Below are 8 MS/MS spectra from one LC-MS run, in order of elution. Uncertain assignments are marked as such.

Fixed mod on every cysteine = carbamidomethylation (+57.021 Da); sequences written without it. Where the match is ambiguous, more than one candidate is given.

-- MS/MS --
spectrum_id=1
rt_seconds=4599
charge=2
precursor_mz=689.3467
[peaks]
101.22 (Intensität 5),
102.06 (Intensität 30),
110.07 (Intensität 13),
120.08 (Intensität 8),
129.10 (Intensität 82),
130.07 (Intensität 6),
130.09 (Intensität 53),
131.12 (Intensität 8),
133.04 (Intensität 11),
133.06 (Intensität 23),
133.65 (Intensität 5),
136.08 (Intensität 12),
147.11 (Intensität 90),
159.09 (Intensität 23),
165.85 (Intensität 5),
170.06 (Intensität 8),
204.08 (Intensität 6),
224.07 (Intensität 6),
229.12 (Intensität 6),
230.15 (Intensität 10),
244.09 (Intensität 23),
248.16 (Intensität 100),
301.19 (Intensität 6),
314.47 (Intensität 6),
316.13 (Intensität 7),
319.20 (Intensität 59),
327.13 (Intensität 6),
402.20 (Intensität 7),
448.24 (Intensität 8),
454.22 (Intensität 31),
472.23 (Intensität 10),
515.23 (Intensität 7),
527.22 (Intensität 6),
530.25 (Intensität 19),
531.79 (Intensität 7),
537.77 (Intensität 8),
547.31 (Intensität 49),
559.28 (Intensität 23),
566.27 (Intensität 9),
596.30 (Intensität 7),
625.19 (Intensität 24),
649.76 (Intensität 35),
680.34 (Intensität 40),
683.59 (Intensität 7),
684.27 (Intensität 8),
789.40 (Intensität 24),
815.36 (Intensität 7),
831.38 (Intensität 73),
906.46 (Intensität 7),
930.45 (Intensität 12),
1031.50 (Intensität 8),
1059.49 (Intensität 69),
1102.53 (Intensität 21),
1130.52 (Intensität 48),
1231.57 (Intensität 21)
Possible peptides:
* WERPFDVEATK	very strong
Modified residues: none; Measured neutral mass: 1376.679 Da; Residues whose order the peaks leave open: P4-D6
Annotated peaks: Imm-E (102.06) | Imm-F (120.08) | y1-H2O (129.10) | y1-NH3 (130.09) | y1 (147.11) | Imm-W (159.09) | internal-VE (229.12) | y2-H2O (230.15) | y2 (248.16) | y3-H2O (301.19) | b2 (316.13) | y3 (319.20) | y4 (448.24) | b3-H2O (454.22) | b3 (472.23) | b8++ (530.25) | y9++ (531.79) | y5 (547.31) | y10++ (596.30) | parent-H2O++ (680.34) | b6 (831.38) | y8 (906.46) | b7 (930.45) | b8 (1059.49) | a9 (1102.53) | b9 (1130.52) | b10 (1231.57)

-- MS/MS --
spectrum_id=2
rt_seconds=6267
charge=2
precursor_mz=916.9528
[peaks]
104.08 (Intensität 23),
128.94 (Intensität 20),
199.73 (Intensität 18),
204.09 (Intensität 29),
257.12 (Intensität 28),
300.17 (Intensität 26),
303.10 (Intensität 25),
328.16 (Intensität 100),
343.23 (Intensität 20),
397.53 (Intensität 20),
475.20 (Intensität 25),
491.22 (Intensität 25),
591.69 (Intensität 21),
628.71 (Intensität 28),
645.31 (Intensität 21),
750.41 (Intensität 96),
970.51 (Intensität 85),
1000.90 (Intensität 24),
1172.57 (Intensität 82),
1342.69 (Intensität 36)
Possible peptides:
* AANAYGISDPSQISDPVK	strong
Modified residues: none; Measured neutral mass: 1831.891 Da; Residues whose order the peaks leave open: A1-N3, G6-I7, S8-D9, P10-D15, P16-K18
Annotated peaks: b3 (257.12) | a4 (300.17) | b4 (328.16) | y3 (343.23) | b5 (491.22) | y9 (970.51) | y11 (1172.57) | y13 (1342.69)

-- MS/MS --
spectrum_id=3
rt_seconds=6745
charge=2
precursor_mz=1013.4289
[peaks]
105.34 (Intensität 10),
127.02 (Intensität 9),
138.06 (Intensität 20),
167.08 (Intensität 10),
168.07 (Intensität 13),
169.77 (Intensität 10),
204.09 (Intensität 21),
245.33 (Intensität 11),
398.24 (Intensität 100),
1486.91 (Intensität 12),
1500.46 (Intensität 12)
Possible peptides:
* CPPGYTGAFCEDLCPPGK	weak
Measured neutral mass: 2024.843 Da
Annotated peaks: y4 (398.24)

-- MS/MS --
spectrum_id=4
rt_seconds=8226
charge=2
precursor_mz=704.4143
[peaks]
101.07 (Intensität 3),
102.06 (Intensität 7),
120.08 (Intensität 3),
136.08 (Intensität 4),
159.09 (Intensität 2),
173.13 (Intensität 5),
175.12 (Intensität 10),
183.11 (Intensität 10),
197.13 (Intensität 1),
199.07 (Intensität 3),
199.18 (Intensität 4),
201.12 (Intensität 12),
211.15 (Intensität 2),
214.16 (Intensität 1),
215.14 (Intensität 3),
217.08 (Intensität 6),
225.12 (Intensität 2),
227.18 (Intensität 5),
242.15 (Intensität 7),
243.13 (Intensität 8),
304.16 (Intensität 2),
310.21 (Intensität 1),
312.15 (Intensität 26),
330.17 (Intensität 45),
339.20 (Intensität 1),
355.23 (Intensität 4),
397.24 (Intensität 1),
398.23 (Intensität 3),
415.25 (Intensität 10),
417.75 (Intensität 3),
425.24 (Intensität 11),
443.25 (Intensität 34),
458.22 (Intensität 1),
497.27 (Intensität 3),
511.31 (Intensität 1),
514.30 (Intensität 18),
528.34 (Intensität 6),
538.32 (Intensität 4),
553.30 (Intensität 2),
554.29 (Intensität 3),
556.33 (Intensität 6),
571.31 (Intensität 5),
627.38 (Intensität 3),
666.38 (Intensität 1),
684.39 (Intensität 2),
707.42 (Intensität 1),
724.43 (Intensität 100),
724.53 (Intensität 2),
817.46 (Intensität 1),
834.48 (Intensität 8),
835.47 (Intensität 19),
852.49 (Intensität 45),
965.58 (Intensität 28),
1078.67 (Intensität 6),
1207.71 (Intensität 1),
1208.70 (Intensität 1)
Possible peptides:
* LSELIQPLPLER	very strong
Modified residues: none; Protein match: Kallikrein-6 isoform A preproprotein (KLK6, F6XIP4); Location: 118-129; Measured neutral mass: 1406.814 Da; Residues whose order the peaks leave open: L1-S2, P9-L10
Annotated peaks: Imm-Q (101.07) | Imm-E (102.06) | a2 (173.13) | y1 (175.12) | b2-H2O (183.11) | internal-SE-H2O (199.07) | internal-LI-CO (199.18) | b2 (201.12) | internal-PL (211.15) | internal-IQ-CO (214.16) | internal-EL-CO (215.14) | internal-SE (217.08) | internal-EL-H2O (225.12) | internal-LI (227.18) | internal-IQ (242.15) | internal-EL (243.13) | y2 (304.16) | b3-H2O (312.15) | b3 (330.17) | internal-IQP (339.20) | internal-LIQ (355.23) | a4 (415.25) | y7-H2O++ (417.75) | b4-H2O (425.24) | b4 (443.25) | y4-NH3 (497.27) | y4 (514.30) | a5 (528.34) | b5-H2O (538.32) | b5 (556.33) | y5 (627.38) | b6-H2O (666.38) | b6 (684.39) | y6 (724.43) | y7-H2O (834.48) | y7-NH3 (835.47) | y7 (852.49) | y8 (965.58) | y9 (1078.67) | y10 (1207.71) | y10 M+1 (1208.70)

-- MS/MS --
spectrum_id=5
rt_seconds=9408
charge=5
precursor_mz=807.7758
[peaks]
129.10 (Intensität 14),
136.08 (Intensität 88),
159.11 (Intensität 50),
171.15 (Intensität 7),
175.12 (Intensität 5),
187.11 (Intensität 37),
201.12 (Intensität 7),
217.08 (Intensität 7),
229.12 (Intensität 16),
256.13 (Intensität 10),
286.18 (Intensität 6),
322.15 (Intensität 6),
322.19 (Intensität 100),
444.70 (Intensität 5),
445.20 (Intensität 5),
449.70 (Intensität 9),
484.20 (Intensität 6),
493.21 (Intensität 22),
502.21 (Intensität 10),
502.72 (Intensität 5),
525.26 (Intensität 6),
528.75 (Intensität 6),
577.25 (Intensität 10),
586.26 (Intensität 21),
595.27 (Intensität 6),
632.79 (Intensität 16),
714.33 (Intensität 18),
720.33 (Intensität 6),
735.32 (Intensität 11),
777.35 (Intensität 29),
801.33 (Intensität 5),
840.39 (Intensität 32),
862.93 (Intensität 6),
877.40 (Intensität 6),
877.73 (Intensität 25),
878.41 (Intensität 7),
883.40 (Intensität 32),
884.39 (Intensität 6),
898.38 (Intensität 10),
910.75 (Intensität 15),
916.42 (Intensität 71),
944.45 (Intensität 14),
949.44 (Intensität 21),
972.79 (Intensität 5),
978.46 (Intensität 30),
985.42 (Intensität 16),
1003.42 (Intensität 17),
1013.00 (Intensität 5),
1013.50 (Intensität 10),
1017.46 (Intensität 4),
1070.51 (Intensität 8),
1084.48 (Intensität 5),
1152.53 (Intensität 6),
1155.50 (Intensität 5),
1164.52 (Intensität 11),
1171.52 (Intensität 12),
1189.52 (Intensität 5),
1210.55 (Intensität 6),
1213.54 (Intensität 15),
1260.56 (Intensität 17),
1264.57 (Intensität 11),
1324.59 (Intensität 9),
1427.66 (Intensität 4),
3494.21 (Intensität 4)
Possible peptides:
* SPHWGSTYSVSVVETDYDHYALLYSQGSKGPGEDFR	very strong
Modified residues: none; Protein match: Prostaglandin-H2 D-isomerase (PTGDS, F7EEW0); Location: 109-144; Measured neutral mass: 4033.843 Da; Residues whose order the peaks leave open: S1-H3, W4-S9, T15-Y17, A21-L23, S25-Q26, G27-K29, P31-D34
Annotated peaks: Imm-Y (136.08) | internal-SV-CO (159.11) | y1 (175.12) | internal-SV (187.11) | internal-VE-CO (201.12) | internal-TD (217.08) | internal-VE (229.12) | internal-VSV (286.18) | b3 (322.15) | y2 (322.19) | b8-H2O++ (449.70) | b9-H2O++ (493.21) | b9++ (502.21) | y10++ (525.26) | b11-H2O++ (586.26) | b11++ (595.27) | y12++ (632.79) | y13++ (714.33) | y6 (720.33) | b7-H2O (735.32) | y7 (777.35) | y22+++ (840.39) | y16++ (862.93) | y23+++ (883.40) | b8-H2O (898.38) | y24+++ (916.42) | y17++ (944.45) | y25+++ (949.44) | y26+++ (978.46) | b9-H2O (985.42) | b9 (1003.42) | y18++ (1013.00) | y18++ M+1 (1013.50) | y19++ (1070.51) | b10-H2O (1084.48) | b11-H2O (1171.52) | b11 (1189.52) | y12 (1264.57) | y23++ (1324.59) | y13 (1427.66)

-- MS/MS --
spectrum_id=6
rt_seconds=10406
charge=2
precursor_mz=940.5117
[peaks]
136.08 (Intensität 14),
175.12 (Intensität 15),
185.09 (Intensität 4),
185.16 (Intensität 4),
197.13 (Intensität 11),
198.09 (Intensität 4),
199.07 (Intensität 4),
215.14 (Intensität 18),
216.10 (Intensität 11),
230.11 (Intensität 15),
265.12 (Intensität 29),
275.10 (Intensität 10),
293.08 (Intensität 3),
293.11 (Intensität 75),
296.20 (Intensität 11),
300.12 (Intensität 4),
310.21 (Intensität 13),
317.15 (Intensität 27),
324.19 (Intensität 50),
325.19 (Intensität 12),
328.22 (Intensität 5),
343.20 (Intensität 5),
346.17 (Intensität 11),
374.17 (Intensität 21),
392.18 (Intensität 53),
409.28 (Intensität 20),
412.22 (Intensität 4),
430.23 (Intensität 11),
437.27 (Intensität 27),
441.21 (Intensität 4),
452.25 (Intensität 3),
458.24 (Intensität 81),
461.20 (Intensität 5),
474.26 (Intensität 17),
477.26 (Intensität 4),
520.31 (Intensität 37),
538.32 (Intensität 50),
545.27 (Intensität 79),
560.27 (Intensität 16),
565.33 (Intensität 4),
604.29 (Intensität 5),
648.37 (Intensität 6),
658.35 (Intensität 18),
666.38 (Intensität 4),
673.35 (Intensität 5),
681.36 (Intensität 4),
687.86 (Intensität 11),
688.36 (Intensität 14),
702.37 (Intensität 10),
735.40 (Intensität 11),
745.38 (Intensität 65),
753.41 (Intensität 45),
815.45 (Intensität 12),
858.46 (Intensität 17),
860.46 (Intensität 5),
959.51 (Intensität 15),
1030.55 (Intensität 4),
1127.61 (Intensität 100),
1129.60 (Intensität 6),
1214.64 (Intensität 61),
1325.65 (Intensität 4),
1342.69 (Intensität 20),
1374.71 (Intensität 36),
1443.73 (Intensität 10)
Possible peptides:
* [Gln->pyro-Glu]-QVILTQSPATLSLSPGER	very strong
Modified residues: cyclisation to pyroglutamate on the N-terminus; Measured neutral mass: 1879.009 Da; Residues whose order the peaks leave open: Q1-I3, P15-E17
Annotated peaks: y1 (175.12) | internal-SP (185.09) | internal-LT-H2O (197.13) | internal-QS-H2O (198.09) | internal-LT (215.14) | internal-QS (216.10) | internal-TQ (230.11) | a3 (296.20) | internal-ILT-H2O (310.21) | internal-TQS (317.15) | b3 (324.19) | internal-ILT (328.22) | internal-LTQ (343.20) | a4 (409.28) | internal-LTQS (430.23) | b4 (437.27) | y4-NH3 (441.21) | y4 (458.24) | b5-H2O (520.31) | b5 (538.32) | y5 (545.27) | b6-H2O (648.37) | y6 (658.35) | b6 (666.38) | b7-H2O (735.40) | y7 (745.38) | b7 (753.41) | y8 (858.46) | y9 (959.51) | y10 (1030.55) | y11 (1127.61) | y12 (1214.64) | y13-NH3 (1325.65) | y13 (1342.69) | y14 (1443.73)

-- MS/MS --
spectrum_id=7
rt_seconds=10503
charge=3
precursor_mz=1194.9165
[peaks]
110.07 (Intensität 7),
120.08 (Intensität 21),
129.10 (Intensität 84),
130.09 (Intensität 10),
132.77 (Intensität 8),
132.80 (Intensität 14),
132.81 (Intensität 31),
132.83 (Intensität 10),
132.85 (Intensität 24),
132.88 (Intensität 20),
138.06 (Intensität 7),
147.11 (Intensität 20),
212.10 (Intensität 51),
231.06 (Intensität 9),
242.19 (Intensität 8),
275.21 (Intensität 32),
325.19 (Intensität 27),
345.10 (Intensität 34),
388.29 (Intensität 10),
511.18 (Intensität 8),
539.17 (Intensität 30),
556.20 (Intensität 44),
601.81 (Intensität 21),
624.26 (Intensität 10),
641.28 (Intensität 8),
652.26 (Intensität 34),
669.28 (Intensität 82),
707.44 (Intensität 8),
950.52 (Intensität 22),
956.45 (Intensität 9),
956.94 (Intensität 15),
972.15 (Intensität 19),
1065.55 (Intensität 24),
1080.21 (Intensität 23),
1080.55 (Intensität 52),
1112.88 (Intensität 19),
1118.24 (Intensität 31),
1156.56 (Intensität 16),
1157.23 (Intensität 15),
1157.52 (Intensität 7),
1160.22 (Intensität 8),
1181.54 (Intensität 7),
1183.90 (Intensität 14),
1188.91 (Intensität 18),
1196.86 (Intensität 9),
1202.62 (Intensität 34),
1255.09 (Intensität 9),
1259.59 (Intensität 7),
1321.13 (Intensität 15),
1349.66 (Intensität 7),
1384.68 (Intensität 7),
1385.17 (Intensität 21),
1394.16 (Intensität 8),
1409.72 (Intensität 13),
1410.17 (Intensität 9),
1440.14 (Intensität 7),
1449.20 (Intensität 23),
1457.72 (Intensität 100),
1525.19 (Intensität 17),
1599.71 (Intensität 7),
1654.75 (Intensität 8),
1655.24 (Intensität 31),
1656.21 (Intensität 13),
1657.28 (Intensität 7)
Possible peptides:
* DDNPNLPPLVRPEVDVMCTAFHDNEATFLKK	strong
Modified residues: only the fixed ones; Measured neutral mass: 3581.728 Da; Residues whose order the peaks leave open: P4-N5, P7-E13, V14-D15, V16-A20, N24-E25, A26-F28
Annotated peaks: Imm-H (110.07) | Imm-F (120.08) | y1-H2O (129.10) | y1-NH3 (130.09) | y1 (147.11) | internal-NP (212.10) | b2 (231.06) | internal-LK (242.19) | y2 (275.21) | internal-PNL (325.19) | b3 (345.10) | y3 (388.29) | b5-NH3 (539.17) | b5 (556.20) | y10++ (601.81) | a6 (641.28) | b6-NH3 (652.26) | b6 (669.28) | y6 (707.44) | y8 (950.52) | y16++ (956.45) | y9 (1065.55) | y28+++ (1080.21) | y28+++ M+1 (1080.55) | y30+++ (1156.56) | parent-H2O+++ (1188.91) | y10 (1202.62) | b22++ (1259.59) | y11 (1349.66) | y25-NH3++ (1449.20) | b13 (1457.72) | b29++ (1654.75) | b29++ M+1 (1655.24)

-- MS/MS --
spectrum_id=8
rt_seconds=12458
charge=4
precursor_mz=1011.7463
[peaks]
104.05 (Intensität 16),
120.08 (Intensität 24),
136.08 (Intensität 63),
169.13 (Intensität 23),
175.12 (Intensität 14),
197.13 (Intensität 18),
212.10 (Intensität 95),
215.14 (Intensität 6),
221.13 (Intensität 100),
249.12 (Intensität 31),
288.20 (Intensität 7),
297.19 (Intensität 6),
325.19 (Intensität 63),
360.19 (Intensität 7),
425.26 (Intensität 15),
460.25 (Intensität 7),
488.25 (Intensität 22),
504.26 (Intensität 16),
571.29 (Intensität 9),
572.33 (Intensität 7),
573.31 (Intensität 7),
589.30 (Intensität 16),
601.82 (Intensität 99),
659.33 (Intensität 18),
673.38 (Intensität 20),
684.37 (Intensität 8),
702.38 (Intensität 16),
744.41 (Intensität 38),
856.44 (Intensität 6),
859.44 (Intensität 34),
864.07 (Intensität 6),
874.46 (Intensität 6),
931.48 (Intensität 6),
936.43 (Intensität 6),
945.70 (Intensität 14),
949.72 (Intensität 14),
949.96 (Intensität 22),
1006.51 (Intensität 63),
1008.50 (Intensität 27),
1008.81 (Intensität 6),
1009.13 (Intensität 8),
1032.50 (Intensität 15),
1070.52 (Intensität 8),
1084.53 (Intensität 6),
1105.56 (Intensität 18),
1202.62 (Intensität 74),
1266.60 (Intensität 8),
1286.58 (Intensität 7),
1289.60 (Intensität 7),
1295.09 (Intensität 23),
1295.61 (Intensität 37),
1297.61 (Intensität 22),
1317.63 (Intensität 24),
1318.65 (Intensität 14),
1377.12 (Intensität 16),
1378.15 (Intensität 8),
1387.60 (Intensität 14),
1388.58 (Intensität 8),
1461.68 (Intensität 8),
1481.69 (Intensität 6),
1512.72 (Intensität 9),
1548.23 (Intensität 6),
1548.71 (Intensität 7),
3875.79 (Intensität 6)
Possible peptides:
* TFPNLYTLATGLYPESHGIVGNSMYDPVFDATFHLR	strong
Modified residues: none; Protein match: Autotaxin (ENPP2, F6YGP1); Location: 304-339; Measured neutral mass: 4042.956 Da; Residues whose order the peaks leave open: T1-F2, P3-L5, Y6-A9, G11-Y25, P27-V28
Annotated peaks: Imm-M (104.05) | Imm-F (120.08) | Imm-Y (136.08) | internal-PV-CO (169.13) | y1 (175.12) | internal-PV (197.13) | internal-PN (212.10) | internal-TL (215.14) | a2 (221.13) | b2 (249.12) | y2 (288.20) | internal-PNL (325.19) | y3 (425.26) | internal-PNLY (488.25) | y4 (572.33) | b5 (573.31) | internal-PNLYT (589.30) | y10++ (601.82) | y11++ (659.33) | y5 (673.38) | y6 (744.41) | y7 (859.44) | y34++++ (949.72) | y34++++ M+1 (949.96) | y8 (1006.51) | y27+++ (1008.50) | y18-H2O++ (1032.50) | b10-NH3 (1105.56) | y10 (1202.62) | y23-NH3++ (1286.58) | y26++ (1461.68)

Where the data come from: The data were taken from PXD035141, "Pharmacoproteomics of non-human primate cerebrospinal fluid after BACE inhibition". The biological material was derived from Macaca mulatta. The sample: material: cerebrospinal fluid. The protein sample was treated with trypsin for digestion. The peptide ions were fragmented by HCD; the mass spectrometer was Q Exactive.